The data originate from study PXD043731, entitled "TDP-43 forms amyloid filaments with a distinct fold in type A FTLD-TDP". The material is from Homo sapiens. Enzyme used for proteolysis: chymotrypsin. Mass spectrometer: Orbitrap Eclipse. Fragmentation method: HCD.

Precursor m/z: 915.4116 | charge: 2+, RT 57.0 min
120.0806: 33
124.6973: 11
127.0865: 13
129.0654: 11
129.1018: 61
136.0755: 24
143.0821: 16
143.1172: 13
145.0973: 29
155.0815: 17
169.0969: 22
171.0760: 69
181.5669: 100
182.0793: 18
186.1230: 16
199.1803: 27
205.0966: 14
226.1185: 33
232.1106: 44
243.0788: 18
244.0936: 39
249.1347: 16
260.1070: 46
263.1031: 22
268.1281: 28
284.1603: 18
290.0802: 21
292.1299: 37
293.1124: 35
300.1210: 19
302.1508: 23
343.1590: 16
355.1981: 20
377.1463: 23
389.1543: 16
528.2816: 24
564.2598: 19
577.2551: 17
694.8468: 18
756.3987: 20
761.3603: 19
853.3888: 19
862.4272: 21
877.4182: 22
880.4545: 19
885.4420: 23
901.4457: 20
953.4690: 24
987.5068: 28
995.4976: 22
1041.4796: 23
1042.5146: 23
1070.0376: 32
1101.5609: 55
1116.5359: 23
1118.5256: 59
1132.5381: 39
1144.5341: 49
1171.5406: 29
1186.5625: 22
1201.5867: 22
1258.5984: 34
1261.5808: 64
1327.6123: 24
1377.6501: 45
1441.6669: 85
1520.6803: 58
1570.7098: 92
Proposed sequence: VC(+57.02)EGGGVTRVEGGFDQY
Confidence: 0.99
Molecular formula: C77H116N22O28S; Calculated monoisotopic mass: 1828.8050 Da; Bond coverage: 9 of 16; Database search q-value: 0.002; Taxon: Homo sapiens; Measured neutral mass: 1828.809 Da
Marked peaks: imm(F) at 120.08, imm(Y) at 136.08, y1 at 182.08, a2 at 232.11, EGG internal at 244.09, b2 at 260.11, y2-18 at 292.13, y2-17 at 293.11, VEGG internal at 343.16, GGFD internal at 377.15, b3 at 389.15, b11-17^2 at 564.26, b11 at 1144.53, y10 at 1171.54, b12 at 1201.59, b13 at 1258.60, y12 at 1327.61, y14 at 1441.67, b15 at 1520.68, y15 at 1570.71